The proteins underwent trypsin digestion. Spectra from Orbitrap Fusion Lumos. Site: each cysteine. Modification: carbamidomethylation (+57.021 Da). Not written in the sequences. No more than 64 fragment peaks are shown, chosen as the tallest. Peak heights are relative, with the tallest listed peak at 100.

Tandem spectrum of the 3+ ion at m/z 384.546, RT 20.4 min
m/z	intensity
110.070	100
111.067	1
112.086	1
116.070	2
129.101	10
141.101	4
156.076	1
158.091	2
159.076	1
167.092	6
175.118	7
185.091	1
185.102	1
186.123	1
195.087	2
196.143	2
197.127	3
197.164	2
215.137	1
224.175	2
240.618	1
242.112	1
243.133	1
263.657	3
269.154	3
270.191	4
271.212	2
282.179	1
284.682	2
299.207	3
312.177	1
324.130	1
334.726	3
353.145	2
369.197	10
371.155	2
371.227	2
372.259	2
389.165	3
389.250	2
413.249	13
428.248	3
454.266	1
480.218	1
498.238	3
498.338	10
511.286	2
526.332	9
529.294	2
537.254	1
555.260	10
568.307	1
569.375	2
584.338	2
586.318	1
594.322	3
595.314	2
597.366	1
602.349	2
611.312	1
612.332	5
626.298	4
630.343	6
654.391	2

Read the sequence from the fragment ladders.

A precursor at m/z 384.546 with charge 3+ means a neutral mass of 1150.616 Da.

Reading the y ions from the C-terminus, with water plus a proton (19.018) as the start:
y1 175.118: +156.100 = R
y2 312.177: +137.059 = H
y3 369.197: +57.020 = G
y4 498.238: +129.041 = E
y5 555.260: +57.022 = G
y6 626.298: +71.038 = A
Difference between MH+ and the last y ion: 525.33 = residues not identified by this step

b ladder from the N-terminus, baseline proton = 1.007:
b2 270.191: +269.184 = a mass that would fit L/I + R
b3 413.249: +143.058 = E(+14.02)
b4 526.332: +113.083 = L/I
b5 597.366: +71.034 = A
b6 654.391: +57.025 = G

Sequence with mass gaps: {269.184}E(me)LAGEGHR. Leu and Ile weigh the same, so both are written L.

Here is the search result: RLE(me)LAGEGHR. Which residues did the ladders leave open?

RL weighs 269.185, for the gap of 269.184.
Its calculated mass is 1150.621 Da, and the precursor gives 1150.616.

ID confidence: 90%
What each peak is: 110.07 immonium H | 112.09 immonium R-NH3 | 158.09 y1-NH3 | 167.09 int GH-CO | 175.12 y1 | 185.10 y3^2+ | 195.09 int GH | 240.62 y4-H2O^2+ | 270.19 b2 | 312.18 y2 | 324.13 int EGH | 369.20 y3 | 413.25 b3 | 498.24 y4 | 498.34 a4 | 526.33 b4 | 537.25 y5-H2O | 555.26 y5 | 569.38 a5 | 597.37 b5 | 626.30 y6 | 654.39 b6